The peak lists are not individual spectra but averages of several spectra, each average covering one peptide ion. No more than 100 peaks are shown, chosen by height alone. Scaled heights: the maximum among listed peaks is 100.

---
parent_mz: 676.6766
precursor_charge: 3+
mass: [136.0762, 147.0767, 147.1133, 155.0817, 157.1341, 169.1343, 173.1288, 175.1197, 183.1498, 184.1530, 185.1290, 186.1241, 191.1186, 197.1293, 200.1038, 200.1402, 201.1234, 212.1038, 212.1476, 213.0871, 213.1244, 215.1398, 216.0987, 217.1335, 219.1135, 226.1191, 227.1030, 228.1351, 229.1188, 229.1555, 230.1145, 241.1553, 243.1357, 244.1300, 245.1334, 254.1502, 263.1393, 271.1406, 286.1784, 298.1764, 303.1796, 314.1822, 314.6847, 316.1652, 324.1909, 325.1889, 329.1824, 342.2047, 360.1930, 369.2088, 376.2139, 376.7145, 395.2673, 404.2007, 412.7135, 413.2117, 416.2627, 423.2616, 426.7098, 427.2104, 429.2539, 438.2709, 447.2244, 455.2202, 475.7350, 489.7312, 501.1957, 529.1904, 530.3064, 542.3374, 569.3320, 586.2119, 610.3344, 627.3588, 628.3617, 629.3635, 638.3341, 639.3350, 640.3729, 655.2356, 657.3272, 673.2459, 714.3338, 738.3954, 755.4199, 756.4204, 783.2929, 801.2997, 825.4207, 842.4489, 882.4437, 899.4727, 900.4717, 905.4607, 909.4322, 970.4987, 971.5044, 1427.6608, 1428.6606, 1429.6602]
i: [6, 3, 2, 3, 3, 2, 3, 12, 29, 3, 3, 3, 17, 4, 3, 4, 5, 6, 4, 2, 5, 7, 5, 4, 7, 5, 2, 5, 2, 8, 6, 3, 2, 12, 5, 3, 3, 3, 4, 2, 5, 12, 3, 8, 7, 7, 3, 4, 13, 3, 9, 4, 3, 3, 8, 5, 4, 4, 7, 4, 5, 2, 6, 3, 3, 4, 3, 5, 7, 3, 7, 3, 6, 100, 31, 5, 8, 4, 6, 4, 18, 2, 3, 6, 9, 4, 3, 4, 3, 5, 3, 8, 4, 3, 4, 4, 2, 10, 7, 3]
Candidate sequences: {"AFPIIPCNLC[Carbamidomethyl]GSQPNLQR": "99%"}
Mods: carbamidomethylation on C10; Formula: C88H142N26O25S2; Bond coverage: 12 of 17; Species: Escherichia coli; Residues the ladder does not order: A1-F2, P6-C10
Peak assignments: 175.12 = y1, 191.12 = a2, 200.14 = int. NL-CO, 212.10 = int. PN, 216.10 = int. SQ, 217.13 = int. FP-CO, 219.11 = b2, 226.12 = int. QP, 228.14 = int. NL, 245.13 = int. FP, 303.18 = y2, 314.18 = y5++, 314.68 = y5++ iso1, 316.17 = b3, 325.19 = int. PNL, 416.26 = y3, 429.25 = b4, 530.31 = y4, 542.34 = b5, 610.33 = y5-NH3, 627.36 = y5, 628.36 = y5 iso1, 629.36 = y5 iso2, 638.33 = int. PIIPCN, 639.34 = int. PIIPCN iso1, 738.40 = y6-NH3, 755.42 = y6, 756.42 = y6 iso1, 825.42 = y7-NH3, 842.45 = y7, 882.44 = y8-NH3, 899.47 = y8, 900.47 = y8 iso1, 905.46 = y16++

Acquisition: Material from Escherichia coli was analysed. The data were collected using HCD fragmentation.